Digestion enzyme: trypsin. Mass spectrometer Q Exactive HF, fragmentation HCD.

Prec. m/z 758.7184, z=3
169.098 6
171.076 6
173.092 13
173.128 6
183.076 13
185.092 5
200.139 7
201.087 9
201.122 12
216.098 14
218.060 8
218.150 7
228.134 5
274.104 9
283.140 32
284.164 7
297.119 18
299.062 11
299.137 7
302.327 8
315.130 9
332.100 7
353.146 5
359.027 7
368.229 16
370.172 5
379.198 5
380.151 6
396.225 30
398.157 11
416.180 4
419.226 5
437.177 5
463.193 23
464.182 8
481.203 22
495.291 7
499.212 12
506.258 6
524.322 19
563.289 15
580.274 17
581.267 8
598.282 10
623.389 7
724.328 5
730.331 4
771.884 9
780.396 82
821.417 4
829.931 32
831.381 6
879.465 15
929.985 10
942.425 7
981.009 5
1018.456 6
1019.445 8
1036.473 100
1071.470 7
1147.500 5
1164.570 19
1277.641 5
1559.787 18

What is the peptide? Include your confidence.
EANTTVVPANLKPNTSMSSNAK (prob. 0.99)

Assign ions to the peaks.
m/z 169.098: internal PA
m/z 173.092: a2
m/z 183.076: b2-H2O
m/z 200.139: y2-H2O
m/z 201.087: b2
m/z 201.122: y2-NH3
m/z 216.098: internal NT
m/z 218.150: y2
m/z 228.134: internal NL
m/z 283.140: internal PAN
m/z 297.119: b3-H2O
m/z 315.130: b3
m/z 396.225: internal PANL
m/z 416.180: b4
m/z 419.226: y4
m/z 499.212: b5-H2O
m/z 506.258: y5
m/z 524.322: internal PANLK
m/z 598.282: b6-H2O
m/z 724.328: y7
m/z 771.884: y15-NH3^2
m/z 780.396: y15^2
m/z 821.417: y16-NH3^2
m/z 829.931: y16^2
m/z 879.465: y17^2
m/z 929.985: y18^2
m/z 1018.456: y10-H2O
m/z 1019.445: y10-NH3
m/z 1036.473: y10
m/z 1164.570: y11
m/z 1559.787: y15